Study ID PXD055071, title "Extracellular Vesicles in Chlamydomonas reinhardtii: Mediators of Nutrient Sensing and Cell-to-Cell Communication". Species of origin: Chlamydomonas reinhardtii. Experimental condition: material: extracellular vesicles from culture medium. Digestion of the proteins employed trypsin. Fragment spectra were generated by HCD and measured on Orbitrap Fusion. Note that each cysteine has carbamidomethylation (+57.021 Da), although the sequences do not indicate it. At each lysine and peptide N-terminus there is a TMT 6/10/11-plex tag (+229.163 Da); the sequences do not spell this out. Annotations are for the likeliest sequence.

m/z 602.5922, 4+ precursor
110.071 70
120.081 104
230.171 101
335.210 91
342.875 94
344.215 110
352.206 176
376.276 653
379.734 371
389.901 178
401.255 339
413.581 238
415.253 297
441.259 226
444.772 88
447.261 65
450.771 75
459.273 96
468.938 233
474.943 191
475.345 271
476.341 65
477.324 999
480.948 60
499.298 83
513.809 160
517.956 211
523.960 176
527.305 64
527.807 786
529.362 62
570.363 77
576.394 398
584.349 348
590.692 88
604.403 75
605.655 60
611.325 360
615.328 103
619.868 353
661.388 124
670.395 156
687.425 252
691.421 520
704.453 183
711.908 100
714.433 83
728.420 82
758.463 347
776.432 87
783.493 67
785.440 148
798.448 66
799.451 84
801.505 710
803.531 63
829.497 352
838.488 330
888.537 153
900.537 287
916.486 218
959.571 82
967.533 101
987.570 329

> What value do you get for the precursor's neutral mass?
2406.340 Da. Working: subtract the proton mass 1.00728 from the m/z, then multiply by 4.

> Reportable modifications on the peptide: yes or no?
None.

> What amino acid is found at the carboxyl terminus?
It is lysine (K).

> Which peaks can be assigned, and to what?
Imm-H	110.07
Imm-F	120.08
whole tag	230.17
b6+++	352.21
y1+	376.28
b7+++	389.90
b8+++	413.58
b9+++	447.26
b5++	459.27
y2+	477.32
b10+++	480.95
b11+++	523.96
b6++	527.81
y3+	576.39
b7++	584.35
b13+++	611.33
b8++	619.87
b9-H2O++	661.39
b9++	670.40
y4+	691.42
b10-H2O++	711.91
b11-H2O++	776.43
b11++	785.44
y5+	838.49
b13++	916.49
y6+	967.53

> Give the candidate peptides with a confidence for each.
KGDASHLATTEFDVTK
ID confidence: 99%

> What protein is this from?
Uncharacterized protein (CHLRE_10g417700v5, A8ID84), residues 288 to 303 (shared; other genes: 1).

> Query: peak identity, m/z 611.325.
m/z 611.325, ion b13+++, the first 13 residues (KGDASHLATTEFD), charge 3+.

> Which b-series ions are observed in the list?
b5, b6, b7, b8, b9, b10, b11 and b13.

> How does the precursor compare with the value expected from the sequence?
Calculated m/z 602.5914 implies an error of +1.4 ppm.